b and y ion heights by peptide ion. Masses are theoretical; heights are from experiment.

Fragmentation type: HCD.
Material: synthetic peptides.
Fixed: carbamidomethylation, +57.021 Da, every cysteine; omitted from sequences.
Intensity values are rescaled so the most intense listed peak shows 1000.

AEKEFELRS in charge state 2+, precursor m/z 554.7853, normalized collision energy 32
201.09=70 b2
375.24=250 y3
454.75=490 y7++
458.22=150 b4
502.26=60 b8++
504.28=170 y4
519.27=90 y8++
651.35=740 y5
780.39=1000 y6
908.48=470 y7

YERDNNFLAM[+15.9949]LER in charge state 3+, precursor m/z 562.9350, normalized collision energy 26
175.12=40 y1
282.64=20 y4++
293.11=10 b2
304.16=40 y2
318.16=100 y5++
374.70=70 y6++
396.67=110 b6++
417.25=120 y3
449.21=10 b3
470.20=160 b7++
526.74=30 b8++
564.28=230 y4
635.32=1000 y5
678.28=50 b5
697.85=20 y11++
748.40=460 y6
762.37=10 y12++
792.33=340 b6
895.47=40 y7
939.40=330 b7
1052.48=60 b8
1123.52=20 b9

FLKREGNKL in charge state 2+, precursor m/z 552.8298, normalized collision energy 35
260.20=150 y2
261.16=130 b2
366.21=50 b6++
422.75=170 y7++
479.30=260 y8++
487.28=1000 b8++
545.36=90 b4
674.40=80 b5
716.40=180 y6
731.42=160 b6
844.50=720 y7
845.46=780 b7
957.58=140 y8
973.56=60 b8

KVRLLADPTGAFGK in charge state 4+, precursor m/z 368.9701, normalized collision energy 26
147.11=70 y1
176.10=20 y3++
204.13=210 y2
211.62=20 y4++
240.13=10 y5++
305.72=20 b5++
341.24=70 b6++
351.20=310 y3
398.76=1000 b7++
422.24=90 y4
442.92=70 b13+++
447.28=120 b8++
479.26=510 y5
497.81=10 b9++
526.32=50 b10++
580.31=30 y6
681.48=20 b6
796.50=60 b7

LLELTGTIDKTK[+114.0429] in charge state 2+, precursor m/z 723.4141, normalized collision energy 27
227.18=610 b2
261.16=190 y1
356.22=800 b3
362.20=150 y2
469.30=170 b4
489.27=40 y8++
490.30=150 y3
545.81=50 y9++
570.35=140 b5
605.33=330 y4
610.33=140 y10++
627.37=30 b6
718.41=250 y5
728.42=40 b7
819.46=240 y6
841.50=20 b8
876.48=1000 y7
956.53=30 b9
977.53=990 y8
1084.62=20 b10
1090.61=400 y9
1185.67=80 b11
1219.65=300 y10
1332.74=20 y11

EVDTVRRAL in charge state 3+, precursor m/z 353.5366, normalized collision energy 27
258.17=40 y4++
307.71=90 y5++
358.23=350 y6++
359.24=50 y3
415.75=1000 y7++
465.28=60 y8++

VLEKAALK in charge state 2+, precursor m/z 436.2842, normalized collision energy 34
147.11=350 y1
213.16=280 b2
260.20=110 y2
265.69=20 y5++
330.21=30 y6++
331.23=180 y3
386.75=450 y7++
402.27=340 y4
470.30=20 b4
530.37=400 y5
541.33=50 b5
612.37=130 b6
659.41=1000 y6
725.46=40 b7
772.49=520 y7

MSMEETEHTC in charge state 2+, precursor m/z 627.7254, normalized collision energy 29
179.05=80 y1
219.08=640 b2
280.10=150 y2
417.16=310 y3
518.69=200 y8++
546.20=150 y4
647.25=440 y5
776.29=700 y6
905.33=1000 y7
1036.37=740 y8
1123.40=780 y9

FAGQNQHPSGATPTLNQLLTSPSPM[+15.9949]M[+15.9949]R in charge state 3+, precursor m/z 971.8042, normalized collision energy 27
175.12=20 y1
219.11=20 b2
322.15=20 y2
375.67=90 y6++
404.19=30 b4
419.18=40 y7++
469.19=10 y3
518.24=20 b5
566.24=160 y4
598.78=30 b12++
646.29=20 b6
647.30=30 b13++
653.27=50 y5
697.83=80 b14++
750.33=1000 y6
754.37=60 b15++
760.38=10 y13++
783.35=150 b7
810.91=20 y14++
811.39=120 b16++
837.36=520 y7
859.43=100 y15++
875.42=570 b17++
909.96=90 y16++
931.96=420 b18++
938.41=740 y8
973.99=20 y18++
988.50=250 b19++
1017.50=30 y19++
1024.46=10 b10
1039.03=70 b20++
1051.49=430 y9
1066.03=40 y20++
1082.54=30 b21++
1095.50=70 b11
1134.56=20 y21++
1164.58=150 y10
1174.59=10 b23++
1196.54=260 b12
1292.63=40 y11
1394.64=50 b14
1406.68=50 y12
1507.73=70 b15
1621.77=50 b16
1749.83=10 b17
1862.91=10 b18

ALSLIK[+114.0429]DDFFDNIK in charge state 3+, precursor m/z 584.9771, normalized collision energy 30
147.11=140 y1
185.13=350 b2
260.20=80 y2
272.16=110 b3
374.24=90 y3
385.24=50 b4
489.27=220 y4
628.30=660 y9++
636.34=350 y5
684.84=1000 y10++
741.39=210 y11++
783.40=250 y6
784.90=570 y12++
841.44=40 y13++
898.43=190 y7
1013.46=660 y8
1255.60=400 y9
1368.68=70 y10

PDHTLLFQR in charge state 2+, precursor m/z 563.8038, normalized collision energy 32
175.12=260 y1
213.09=70 b2
303.18=80 y2
350.15=220 b3
450.25=290 y3
451.19=90 b4
457.76=590 y7++
515.28=210 y8++
563.33=1000 y4
676.41=670 y5
777.46=870 y6
914.52=250 y7
952.49=40 b8
1029.55=130 y8

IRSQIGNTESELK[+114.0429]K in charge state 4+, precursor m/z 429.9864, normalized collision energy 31
147.11=110 y1
243.15=70 b4++
270.19=50 b2
357.22=60 b3
389.25=170 y2
424.23=10 y6++
435.74=50 b8++
474.75=30 y7++
485.28=1000 b4
502.33=170 y3
524.28=20 b13+++
531.77=10 y8++
598.37=90 b5
631.38=80 y4
655.39=110 b6
718.41=360 y5
769.43=60 b7
847.45=120 y6
948.50=50 y7